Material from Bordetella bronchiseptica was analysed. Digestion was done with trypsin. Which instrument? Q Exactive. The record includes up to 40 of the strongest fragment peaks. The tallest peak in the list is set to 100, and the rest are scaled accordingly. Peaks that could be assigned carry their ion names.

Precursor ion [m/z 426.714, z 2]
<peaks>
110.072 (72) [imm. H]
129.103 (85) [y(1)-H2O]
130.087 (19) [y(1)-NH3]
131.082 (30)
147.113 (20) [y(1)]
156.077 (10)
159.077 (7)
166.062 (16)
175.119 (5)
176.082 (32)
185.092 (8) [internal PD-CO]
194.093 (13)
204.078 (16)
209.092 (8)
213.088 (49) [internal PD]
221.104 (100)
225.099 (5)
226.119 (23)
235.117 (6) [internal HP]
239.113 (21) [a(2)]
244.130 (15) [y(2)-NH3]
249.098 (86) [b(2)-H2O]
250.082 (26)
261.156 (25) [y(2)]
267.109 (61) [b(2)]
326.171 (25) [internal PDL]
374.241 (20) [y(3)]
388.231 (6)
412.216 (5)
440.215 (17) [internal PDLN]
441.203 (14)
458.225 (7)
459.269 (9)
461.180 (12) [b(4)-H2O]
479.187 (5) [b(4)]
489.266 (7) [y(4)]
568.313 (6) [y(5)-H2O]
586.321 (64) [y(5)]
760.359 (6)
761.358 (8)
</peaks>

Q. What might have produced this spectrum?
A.
  EHPDLNK - 99%

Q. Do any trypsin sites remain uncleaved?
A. Missed sites: 0.

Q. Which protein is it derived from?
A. Alkyl hydroperoxide reductase C (L490_3592, A0ABR4RPL5), residues 95 to 101.

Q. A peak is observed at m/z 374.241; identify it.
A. Assignment for m/z 374.241: y(3), i.e. the last 3 residues (LNK), charge 1+.

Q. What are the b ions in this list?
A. b2 and b4.